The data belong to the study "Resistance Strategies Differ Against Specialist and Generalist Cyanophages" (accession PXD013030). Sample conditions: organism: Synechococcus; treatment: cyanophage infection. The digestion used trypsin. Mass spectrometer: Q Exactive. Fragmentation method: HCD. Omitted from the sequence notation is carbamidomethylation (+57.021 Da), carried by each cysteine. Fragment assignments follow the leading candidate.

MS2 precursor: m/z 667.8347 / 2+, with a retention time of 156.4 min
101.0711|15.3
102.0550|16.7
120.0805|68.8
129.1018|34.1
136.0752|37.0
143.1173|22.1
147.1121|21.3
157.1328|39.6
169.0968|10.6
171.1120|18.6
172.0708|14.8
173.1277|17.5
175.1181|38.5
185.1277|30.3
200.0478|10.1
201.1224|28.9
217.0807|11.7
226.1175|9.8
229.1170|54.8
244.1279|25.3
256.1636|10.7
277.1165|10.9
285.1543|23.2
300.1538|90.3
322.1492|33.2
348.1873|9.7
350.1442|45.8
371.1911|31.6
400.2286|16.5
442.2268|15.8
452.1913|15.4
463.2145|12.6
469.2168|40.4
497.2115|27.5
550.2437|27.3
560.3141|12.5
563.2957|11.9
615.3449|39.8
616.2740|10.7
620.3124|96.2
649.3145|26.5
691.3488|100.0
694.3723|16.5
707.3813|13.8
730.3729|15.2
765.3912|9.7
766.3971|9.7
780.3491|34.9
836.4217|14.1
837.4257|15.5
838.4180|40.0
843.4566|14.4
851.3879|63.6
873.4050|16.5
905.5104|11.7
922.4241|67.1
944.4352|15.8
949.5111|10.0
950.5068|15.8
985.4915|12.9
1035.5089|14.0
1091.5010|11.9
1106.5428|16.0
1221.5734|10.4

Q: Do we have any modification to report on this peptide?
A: No.

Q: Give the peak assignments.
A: y1 at 147.1121 | y3 at 348.1873 | y4 at 463.2145 | y5 at 550.2437 | y6 at 649.3145 | y7 at 780.3491 | y8 at 851.3879 | y9 at 922.4241 | y10 at 1035.5089 | y11 at 1106.5428 | y12 at 1221.5734 | b2 at 229.1170 | b3 at 300.1538 | y1-H2O at 129.1018 | y2-NH3 at 244.1279 | a2 at 201.1224 | internal-ALA at 256.1636 | internal-DALA at 371.1911

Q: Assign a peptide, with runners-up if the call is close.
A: IDALAAMVSDSNK
ID confidence: 99%

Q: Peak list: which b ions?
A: b2 and b3.

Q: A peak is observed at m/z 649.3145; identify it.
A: Ion y6 is the peak at m/z 649.3145: the last 6 residues (VSDSNK), charge 1+.

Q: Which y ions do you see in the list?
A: y1, y3, y4, y5, y6, y7, y8, y9, y10, y11 and y12.